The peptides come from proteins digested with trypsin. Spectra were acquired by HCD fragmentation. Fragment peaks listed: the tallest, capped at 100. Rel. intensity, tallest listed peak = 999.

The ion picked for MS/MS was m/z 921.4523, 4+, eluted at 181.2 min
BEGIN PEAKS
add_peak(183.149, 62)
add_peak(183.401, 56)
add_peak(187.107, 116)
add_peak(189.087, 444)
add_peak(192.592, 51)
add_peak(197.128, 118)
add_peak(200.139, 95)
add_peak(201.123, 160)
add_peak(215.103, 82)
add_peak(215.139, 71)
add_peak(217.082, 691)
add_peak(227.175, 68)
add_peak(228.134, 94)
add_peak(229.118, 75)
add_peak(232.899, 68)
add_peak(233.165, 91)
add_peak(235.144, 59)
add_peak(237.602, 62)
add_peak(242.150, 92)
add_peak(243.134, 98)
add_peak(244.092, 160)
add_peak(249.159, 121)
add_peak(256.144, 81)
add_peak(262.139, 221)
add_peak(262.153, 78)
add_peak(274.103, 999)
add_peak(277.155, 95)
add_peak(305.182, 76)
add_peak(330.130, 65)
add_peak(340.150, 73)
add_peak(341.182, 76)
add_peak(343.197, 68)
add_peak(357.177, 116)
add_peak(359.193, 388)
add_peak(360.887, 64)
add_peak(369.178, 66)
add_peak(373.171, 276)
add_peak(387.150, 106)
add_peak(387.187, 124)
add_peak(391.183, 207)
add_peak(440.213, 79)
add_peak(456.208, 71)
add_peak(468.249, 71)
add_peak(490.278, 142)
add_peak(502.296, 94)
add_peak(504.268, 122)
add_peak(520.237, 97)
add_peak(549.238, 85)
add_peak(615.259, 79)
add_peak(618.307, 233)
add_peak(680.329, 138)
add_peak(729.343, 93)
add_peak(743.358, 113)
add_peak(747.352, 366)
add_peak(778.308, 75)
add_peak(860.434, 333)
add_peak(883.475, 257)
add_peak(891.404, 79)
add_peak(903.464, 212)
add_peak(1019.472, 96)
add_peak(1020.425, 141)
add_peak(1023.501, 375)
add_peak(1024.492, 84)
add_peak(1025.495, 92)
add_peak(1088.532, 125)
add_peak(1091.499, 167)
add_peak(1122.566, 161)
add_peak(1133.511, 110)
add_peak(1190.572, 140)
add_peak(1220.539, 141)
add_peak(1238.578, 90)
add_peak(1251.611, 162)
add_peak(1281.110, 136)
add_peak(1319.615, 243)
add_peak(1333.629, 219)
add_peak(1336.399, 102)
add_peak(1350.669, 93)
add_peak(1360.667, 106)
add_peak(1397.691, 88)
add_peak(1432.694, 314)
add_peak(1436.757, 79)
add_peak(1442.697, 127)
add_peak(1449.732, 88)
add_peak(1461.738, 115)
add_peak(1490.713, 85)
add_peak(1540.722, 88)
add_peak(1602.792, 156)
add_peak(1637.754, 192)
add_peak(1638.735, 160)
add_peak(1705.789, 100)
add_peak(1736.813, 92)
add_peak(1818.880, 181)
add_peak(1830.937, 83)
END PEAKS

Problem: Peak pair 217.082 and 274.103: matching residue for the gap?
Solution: They sit 57.021 apart, and that matches glycine (G) (residue mass 57.021).

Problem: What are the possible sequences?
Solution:
  SEGIVSLLEFRDDDEIKVGDDVEVYLENIEDK | near certain, 99%

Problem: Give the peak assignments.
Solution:
187.107	internal VS
189.087	a2
200.139	internal NI-CO
201.123	internal SL
215.103	internal DV
215.139	internal LE-CO
217.082	b2
227.175	internal LL
228.134	internal NI
229.118	internal VE
243.134	internal LE
244.092	internal EN
249.159	internal YL-CO
262.139	y2
274.103	b3
277.155	internal YL
330.130	internal DDV
357.177	internal LEN
359.193	a4
369.178	b4-H2O
373.171	y3-H2O
387.150	internal VGDD
387.187	b4
391.183	y3
468.249	b5-H2O
504.268	y4
520.237	internal YLEN
618.307	y5
729.343	y6-H2O
747.352	y6
860.434	y7
1023.501	y8
1122.566	y9
1251.611	y10
1281.110	b23++
1350.669	y11
1490.713	y25-NH3++
1637.754	y14
1705.789	b15
1736.813	y15
1818.880	b16

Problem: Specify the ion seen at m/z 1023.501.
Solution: It is y8 at m/z 1023.501: the last 8 residues (YLENIEDK), charge 1+.

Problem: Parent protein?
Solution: 30S ribosomal protein S1 (rpsA, Q8KFN4), residues 38 to 69.

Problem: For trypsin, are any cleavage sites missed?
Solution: Uncut after R11 and K17; total 2.